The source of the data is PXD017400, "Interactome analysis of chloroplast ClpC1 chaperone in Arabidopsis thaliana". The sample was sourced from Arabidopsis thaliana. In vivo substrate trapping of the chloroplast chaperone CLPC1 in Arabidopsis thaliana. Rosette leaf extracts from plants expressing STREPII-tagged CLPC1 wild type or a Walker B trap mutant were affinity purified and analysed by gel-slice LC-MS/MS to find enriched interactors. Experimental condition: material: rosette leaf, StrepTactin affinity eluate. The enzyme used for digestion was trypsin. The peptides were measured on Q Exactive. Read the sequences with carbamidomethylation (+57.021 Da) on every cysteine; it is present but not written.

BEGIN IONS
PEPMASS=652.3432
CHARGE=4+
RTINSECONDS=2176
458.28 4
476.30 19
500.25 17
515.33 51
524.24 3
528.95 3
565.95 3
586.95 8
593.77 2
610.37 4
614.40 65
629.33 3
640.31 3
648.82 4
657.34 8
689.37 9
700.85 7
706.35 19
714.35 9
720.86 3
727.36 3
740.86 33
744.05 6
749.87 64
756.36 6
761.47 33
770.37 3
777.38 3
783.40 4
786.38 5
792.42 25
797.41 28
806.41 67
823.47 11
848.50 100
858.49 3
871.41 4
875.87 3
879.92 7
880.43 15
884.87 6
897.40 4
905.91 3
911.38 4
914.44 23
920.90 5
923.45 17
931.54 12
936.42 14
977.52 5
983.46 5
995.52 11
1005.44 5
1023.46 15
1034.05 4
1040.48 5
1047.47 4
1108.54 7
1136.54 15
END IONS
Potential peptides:
#1 AIKYPSEHRDVDSLM[+15.9949]SFVNLLR (0.90)
Modifications: oxidation on M15
Calculated mass: 2605.3323 Da
Error: +4.4 ppm
Intensity explained: 67%
Bond coverage: 7 of 21
Annotated peaks: b4-H2O (458.28); b13+++ (500.25); y4 (515.33); b15+++ (586.95); y5 (614.40); b12++ (706.35); b13-H2O++ (740.86); b13++ (749.87); y6 (761.47); b14-H2O++ (797.41); b14++ (806.41); y7 (848.50); b15-NH3++ (871.41); b15++ (879.92); b16-H2O++ (914.44); b16++ (923.45); y8-CH4SO (931.54); y8-H2O (977.52)